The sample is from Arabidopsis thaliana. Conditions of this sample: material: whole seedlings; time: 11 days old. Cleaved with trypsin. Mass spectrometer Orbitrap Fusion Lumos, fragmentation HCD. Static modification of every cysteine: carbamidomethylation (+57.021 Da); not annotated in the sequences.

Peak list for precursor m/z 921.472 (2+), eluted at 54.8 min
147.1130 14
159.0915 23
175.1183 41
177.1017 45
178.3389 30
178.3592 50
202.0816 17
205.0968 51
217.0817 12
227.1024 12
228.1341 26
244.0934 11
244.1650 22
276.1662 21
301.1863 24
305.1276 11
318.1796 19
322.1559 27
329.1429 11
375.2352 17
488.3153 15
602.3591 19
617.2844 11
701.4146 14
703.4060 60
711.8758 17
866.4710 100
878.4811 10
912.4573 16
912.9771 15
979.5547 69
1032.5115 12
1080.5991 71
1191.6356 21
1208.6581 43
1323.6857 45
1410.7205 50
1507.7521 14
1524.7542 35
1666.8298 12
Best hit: GFLNSDQTLYTNLVTR 99%
Elemental formula: C81H128N22O27
Calculated mass: 1840.9319 Da
Share of listed intensity explained: 70%
Measured neutral mass: 1840.929 Da
Fragment ions: 175.1183 [y(1)+]; 177.1017 [a(2)+]; 202.0816 [NS internal]; 205.0968 [b(2)+]; 228.1341 [LN internal]; 244.0934 [DQ internal]; 276.1662 [y(2)+]; 318.1796 [b(3)+]; 375.2352 [y(3)+]; 488.3153 [y(4)+]; 602.3591 [y(5)+]; 703.4060 [y(6)+]; 866.4710 [y(7)+]; 912.4573 [prec-H2O++]; 979.5547 [y(8)+]; 1080.5991 [y(9)+]; 1191.6356 [y(10)-NH3+]; 1208.6581 [y(10)+]; 1323.6857 [y(11)+]; 1410.7205 [y(12)+]; 1524.7542 [y(13)+]